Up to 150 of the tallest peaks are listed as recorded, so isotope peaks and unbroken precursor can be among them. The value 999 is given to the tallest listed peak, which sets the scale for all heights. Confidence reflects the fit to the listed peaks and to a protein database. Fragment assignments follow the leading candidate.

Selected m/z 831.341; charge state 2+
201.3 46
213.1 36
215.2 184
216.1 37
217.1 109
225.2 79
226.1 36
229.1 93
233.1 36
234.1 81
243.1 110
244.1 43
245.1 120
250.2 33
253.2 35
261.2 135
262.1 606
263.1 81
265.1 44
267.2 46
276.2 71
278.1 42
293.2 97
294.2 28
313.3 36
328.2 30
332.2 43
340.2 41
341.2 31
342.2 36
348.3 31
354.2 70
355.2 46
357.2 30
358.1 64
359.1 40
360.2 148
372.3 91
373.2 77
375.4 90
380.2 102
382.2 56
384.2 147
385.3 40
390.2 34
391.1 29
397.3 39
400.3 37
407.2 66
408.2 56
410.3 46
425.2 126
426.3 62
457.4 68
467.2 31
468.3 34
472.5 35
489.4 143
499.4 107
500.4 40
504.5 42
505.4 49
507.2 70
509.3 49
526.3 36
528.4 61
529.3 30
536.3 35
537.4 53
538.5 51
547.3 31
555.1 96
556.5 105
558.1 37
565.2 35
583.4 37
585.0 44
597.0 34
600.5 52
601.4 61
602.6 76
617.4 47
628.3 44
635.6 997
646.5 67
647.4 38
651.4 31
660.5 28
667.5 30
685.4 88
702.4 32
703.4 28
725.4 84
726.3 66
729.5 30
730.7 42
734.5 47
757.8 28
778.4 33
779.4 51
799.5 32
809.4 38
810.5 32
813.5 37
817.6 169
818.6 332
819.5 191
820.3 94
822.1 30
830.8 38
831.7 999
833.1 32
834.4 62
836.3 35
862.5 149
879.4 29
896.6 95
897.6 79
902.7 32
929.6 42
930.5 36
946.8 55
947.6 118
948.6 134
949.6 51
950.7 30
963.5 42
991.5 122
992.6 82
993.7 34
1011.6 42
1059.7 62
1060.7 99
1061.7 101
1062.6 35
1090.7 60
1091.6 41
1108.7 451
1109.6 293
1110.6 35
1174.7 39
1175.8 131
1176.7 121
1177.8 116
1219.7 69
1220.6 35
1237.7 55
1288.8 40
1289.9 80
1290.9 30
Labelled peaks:
mz,ion
229.1,y2-H2O
234.1,a2
245.1,b2-NH3
262.1,b2
384.2,y3
385.3,y3 M+1
397.3,a3
407.2,b3-H2O
425.2,b3
499.4,y4
500.4,y4 M+1
526.3,a4
536.3,b4-H2O
628.3,y5-H2O
809.4,y6
1108.7,y9
1109.6,y9 M+1
Rank 1: FNYEPDSYFDHEV
Confidence: 99%
Chemical formula: C77H96N16O26 | Matched intensity: 19% | Bond coverage: 6 of 12 | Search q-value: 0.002 | From protein: Phosphoribulokinase, chloroplastic (At1g32060, P25697) | Residues: 302-314 | Species: Arabidopsis thaliana | Precursor neutral mass: 1660.667 Da | Termini: one end was not made by the enzyme | Order taken from the database: F1-N2, P5-S7, Y8-F9, H11-V13

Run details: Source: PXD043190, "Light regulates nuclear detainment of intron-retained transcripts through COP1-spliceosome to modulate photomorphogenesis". The sample under study is from Arabidopsis thaliana. The sample: genotype: DCS4 overexpression (Flag tag); treatment: immunoprecipitation bait DCS4 (Flag tag). Peptides were produced with trypsin as the protease. Spectra were recorded on Orbitrap Fusion using HCD fragmentation. MS2 resolution: low (0.5 m/z tolerance).